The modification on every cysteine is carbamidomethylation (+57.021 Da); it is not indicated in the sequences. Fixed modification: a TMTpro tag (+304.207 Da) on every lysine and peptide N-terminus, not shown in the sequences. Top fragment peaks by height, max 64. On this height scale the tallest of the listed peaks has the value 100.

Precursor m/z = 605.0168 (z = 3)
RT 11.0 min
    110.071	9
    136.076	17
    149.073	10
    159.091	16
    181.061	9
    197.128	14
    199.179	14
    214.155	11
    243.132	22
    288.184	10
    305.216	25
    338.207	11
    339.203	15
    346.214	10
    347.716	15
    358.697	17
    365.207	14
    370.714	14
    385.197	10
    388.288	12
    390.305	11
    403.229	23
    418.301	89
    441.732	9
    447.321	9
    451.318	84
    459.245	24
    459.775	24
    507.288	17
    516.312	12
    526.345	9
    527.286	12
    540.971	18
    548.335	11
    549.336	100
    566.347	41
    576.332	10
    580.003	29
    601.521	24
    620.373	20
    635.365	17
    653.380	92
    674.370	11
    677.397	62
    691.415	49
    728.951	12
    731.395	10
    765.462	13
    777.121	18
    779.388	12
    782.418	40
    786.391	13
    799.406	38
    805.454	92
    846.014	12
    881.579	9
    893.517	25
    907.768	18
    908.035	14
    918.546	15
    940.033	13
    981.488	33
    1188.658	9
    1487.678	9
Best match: LMQQLLESDK
Confidence: 0.99
Modified residues: only the fixed ones; Precursor mass error: -1.5 ppm; Explained intensity: 47%; Backbone bonds with an ion: 9 of 9; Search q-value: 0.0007; Protein match: Stalled ribosome sensor GCN1 (GCN1, Q92616); Residues: 1381-1390; Species: Homo sapiens
Peak annotations: y1 +K at 451.32; y2 +D at 566.35; y3 +S at 653.38; y4 +E at 782.42; b1 +L at 418.30; b2 +M at 549.34; b3 +Q at 677.40; b4 +Q at 805.45; b5 +L at 918.55; y2-H2O at 548.34; y3-H2O at 635.37; a1 at 390.31; internal-LE at 243.13; cleaved tag at 305.22

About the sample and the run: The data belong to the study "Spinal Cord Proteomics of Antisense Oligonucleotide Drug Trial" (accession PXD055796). The origin of the sample is Homo sapiens. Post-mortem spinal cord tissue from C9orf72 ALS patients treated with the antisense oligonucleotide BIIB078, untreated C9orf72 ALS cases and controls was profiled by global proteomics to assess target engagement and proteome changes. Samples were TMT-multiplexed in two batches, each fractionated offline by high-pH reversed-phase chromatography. Sample conditions: run type: fraction series; material: spinal cord tissue; extract: high-pH reversed-phase peptide fraction; fraction: 06. Cleavage enzyme: trypsin. Acquisition details: instrument Orbitrap Astral, fragmentation HCD.